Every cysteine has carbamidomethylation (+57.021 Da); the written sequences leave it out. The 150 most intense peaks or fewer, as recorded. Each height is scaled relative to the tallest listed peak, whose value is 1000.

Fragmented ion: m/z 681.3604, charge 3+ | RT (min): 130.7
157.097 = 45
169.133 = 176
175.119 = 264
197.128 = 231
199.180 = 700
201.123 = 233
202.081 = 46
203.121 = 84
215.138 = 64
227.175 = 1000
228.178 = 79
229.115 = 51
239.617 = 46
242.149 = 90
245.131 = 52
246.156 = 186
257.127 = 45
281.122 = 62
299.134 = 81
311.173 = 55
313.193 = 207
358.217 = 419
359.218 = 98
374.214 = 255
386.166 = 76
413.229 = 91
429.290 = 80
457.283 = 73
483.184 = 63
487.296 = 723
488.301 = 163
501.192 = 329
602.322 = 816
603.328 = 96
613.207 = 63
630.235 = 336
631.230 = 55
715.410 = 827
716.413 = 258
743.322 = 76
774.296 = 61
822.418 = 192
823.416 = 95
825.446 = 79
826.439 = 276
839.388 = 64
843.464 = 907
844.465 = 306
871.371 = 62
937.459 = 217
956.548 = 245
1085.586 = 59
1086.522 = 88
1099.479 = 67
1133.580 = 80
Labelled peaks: VP-CO internal at 169.133; y1 at 175.119; VP internal at 197.128; a2 at 199.180; SN internal at 202.081; b2 at 227.175; b2+i at 228.178; IQ internal at 242.149; LM internal at 245.131; y2 at 246.156; PSN-H2O internal at 281.122; PSN internal at 299.134; b3 at 358.217; b3+i at 359.218; y3 at 374.214; PSNS internal at 386.166; y7-H2O(2+) at 413.229; a4 at 429.290; b4 at 457.283; y4 at 487.296; y4+i at 488.301; PSNSD internal at 501.192; y5 at 602.322; y5+i at 603.328; PSNSDE internal at 630.235; y6 at 715.410; y6+i at 716.413; y7-H2O at 825.446; y7-NH3 at 826.439; y7 at 843.464; y7+i at 844.465; y8 at 956.548; y9 at 1085.586; b10 at 1086.522
Best match: ILMVPSNSDEIQLDIQAR
Assignment confidence: very strong
Calculated mass: 2041.0514 Da
Error: +3.9 ppm
Intensity explained: 83%
Bond coverage: 12 of 17
Order taken from the database: P5-D9

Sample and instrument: Enzyme used for proteolysis: trypsin. Analysis was carried out on Q Exactive Plus.